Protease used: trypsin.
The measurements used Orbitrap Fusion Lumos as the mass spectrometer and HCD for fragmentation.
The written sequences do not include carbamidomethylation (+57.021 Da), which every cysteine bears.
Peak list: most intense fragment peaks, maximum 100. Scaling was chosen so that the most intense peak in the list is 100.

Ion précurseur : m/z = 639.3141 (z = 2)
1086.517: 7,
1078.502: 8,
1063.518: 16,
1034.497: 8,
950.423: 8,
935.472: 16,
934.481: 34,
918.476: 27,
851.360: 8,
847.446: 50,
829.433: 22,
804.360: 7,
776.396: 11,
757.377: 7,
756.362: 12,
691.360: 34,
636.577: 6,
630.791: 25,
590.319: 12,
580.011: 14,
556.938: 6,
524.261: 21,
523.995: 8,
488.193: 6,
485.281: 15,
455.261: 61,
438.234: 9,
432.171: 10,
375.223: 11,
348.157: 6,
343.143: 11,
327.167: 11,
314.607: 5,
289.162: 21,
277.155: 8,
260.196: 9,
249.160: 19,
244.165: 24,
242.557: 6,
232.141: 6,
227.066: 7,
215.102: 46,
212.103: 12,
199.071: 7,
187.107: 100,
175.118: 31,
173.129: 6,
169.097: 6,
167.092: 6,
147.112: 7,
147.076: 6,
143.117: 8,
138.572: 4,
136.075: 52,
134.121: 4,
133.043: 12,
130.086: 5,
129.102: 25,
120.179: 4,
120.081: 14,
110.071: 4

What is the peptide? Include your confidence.
DVESGVTSQDLK - 99%

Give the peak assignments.
y1-H2O at 129.102, y1-NH3 at 130.086, y1 at 147.112, a2 at 187.107, b2 at 215.102, y2 at 260.196, y3 at 375.223, internal TSQD at 432.171, b5 at 488.193, y5 at 590.319, prec-NH3++ at 630.791, y6 at 691.360, y8-H2O at 829.433, y8 at 847.446, y9 at 934.481, y10 at 1063.518

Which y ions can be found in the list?
y1, y2, y3, y5, y6, y8, y9 and y10.

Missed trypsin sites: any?
None present.

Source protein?
Protein FAR1-RELATED SEQUENCE 7 (FRS7, Q9M8J3), residues 710 to 721 (other genes whose proteins hold it: 2).